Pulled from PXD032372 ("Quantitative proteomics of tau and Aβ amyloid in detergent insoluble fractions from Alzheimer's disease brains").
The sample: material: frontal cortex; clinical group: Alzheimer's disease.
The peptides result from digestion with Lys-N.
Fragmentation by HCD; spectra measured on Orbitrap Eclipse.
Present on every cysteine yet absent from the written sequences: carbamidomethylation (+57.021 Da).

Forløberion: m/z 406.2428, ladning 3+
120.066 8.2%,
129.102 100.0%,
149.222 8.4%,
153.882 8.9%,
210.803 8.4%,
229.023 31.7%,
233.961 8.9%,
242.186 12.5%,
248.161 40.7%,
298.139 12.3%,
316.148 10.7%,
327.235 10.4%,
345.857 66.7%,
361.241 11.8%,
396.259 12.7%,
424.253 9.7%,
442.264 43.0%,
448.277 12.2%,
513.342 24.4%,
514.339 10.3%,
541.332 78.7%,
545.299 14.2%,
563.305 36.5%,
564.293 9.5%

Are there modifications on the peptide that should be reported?
None to report.

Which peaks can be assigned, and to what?
120.066 is y1 +T, 248.161 is y2 +K, 361.241 is y3 +I, 448.277 is y4 +S, 563.305 is y5 +D, 327.235 is b3 +KVV, 442.264 is b4 +D, 541.332 is b5 +V, 545.299 is y5-H2O, 424.253 is b4-H2O, 513.342 is a5, 242.186 is int(IK), 298.139 is int(LDS-H2O), 316.148 is int(LDS)

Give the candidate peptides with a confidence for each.
KVVDVLDSIKT
Match confidence: confident

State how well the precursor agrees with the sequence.
With a calculated m/z of 406.2431, the error comes to -0.7 ppm.